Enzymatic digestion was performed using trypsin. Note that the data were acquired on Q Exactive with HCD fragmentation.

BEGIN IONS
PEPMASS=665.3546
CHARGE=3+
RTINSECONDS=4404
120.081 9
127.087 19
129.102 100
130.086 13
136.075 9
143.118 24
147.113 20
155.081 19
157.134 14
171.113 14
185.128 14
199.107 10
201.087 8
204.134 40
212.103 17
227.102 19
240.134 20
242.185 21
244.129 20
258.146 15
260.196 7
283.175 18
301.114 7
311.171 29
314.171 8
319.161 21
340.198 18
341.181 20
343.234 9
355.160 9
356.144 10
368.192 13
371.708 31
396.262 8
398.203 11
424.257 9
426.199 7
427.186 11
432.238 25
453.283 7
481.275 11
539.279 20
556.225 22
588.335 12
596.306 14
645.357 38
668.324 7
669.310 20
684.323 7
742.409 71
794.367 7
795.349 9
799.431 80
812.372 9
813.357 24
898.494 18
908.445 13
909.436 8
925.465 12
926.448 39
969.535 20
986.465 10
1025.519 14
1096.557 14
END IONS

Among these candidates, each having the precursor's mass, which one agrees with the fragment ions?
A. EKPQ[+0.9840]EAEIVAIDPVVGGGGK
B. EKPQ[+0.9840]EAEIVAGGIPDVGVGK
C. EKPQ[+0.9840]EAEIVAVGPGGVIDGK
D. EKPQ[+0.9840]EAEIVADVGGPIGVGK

The answer is C.

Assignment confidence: strong
Marked peaks: y(1)-H2O at 129.102, y(9) at 799.431, y(8) at 742.409, y(2) at 204.134, b(8) at 926.448, y(7) at 645.357, y(8)(2+) at 371.708, VGPG internal at 311.171, VA-CO internal at 143.118, b(7) at 813.357, PQ[+0.9840]EAE internal at 556.225, y(3) at 319.161, PQ[+0.9840]EAEI internal at 669.310, y(1) at 147.113, y(11) at 969.535, PGGVID internal at 539.279, b(2)-H2O at 240.134, PQ[+0.9840] internal at 227.102, GP-CO internal at 127.087, GP internal at 155.081, y(10) at 898.494, GPG internal at 212.103, b(2) at 258.146, b(9) at 1025.519, b(10) at 1096.557, VA internal at 171.113, y(1)-NH3 at 130.086, b(8)-H2O at 908.445, y(6) at 588.335, PQ[+0.9840]-CO internal at 199.107, PQ[+0.9840]E internal at 356.144, b(7)-H2O at 795.349, PGGVI internal at 424.257, EA internal at 201.087, AEI internal at 314.171, b(6) at 684.323